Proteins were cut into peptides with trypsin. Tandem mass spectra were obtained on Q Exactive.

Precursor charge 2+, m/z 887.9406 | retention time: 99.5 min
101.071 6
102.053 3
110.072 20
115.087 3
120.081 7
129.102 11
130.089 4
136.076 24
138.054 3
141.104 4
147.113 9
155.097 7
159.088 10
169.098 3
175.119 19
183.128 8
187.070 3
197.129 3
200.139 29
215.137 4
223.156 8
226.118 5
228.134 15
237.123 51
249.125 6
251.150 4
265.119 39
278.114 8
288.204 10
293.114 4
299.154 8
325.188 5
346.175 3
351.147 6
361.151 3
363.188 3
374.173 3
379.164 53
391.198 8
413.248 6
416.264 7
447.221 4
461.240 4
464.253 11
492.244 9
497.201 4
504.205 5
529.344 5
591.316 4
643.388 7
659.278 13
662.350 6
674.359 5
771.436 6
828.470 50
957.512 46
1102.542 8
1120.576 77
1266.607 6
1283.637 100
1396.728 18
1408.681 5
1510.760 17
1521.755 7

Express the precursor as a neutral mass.
Result 1773.867 Da; calc: (m/z − 1.00728) × 2.

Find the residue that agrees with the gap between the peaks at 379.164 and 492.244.
The residue mass of leucine or isoleucine (L/I) is 113.084, which matches the gap of 113.080.

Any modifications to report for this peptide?
No modification to report.

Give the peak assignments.
y1 +R = 175.119, y2 +L = 288.204, y3 +Q = 416.264, y4 +L = 529.344, y5 +N = 643.388, y6 +Q = 771.436, y7 +G = 828.470, y8 +E = 957.512, y9 +Y = 1120.576, y10 +Y = 1283.637, y11 +I = 1396.728, y12 +N = 1510.760, b2 +TY = 265.119, b3 +N = 379.164, b4 +I = 492.244, y10-17 = 1266.607, b3-18 = 361.151, a2 = 237.123, a4 = 464.253, internal EG = 187.070, internal NI-28 = 200.139, internal NI = 228.134, internal YN = 278.114, internal YE = 293.114, internal YNI = 391.198, Imm-Q = 101.071, Imm-Y = 136.076

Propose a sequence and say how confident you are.
TYNIYYEGQNLQLR (near certain)

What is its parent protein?
Ras association domain-containing protein 2 (RCJMB04_1l12, Q5ZML2), residues 29 to 42 (not unique: other genes encoding it, 1).

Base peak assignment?
m/z: 1283.637 | Ion: y10 | Description: the last 10 residues (YYEGQNLQLR), charge 1+

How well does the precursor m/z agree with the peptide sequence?
-1.1 ppm, based on a calculated m/z of 887.9416.

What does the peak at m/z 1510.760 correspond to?
The ion observed at m/z 1510.760 is y12. It represents the last 12 residues (NIYYEGQNLQLR), charge 1+.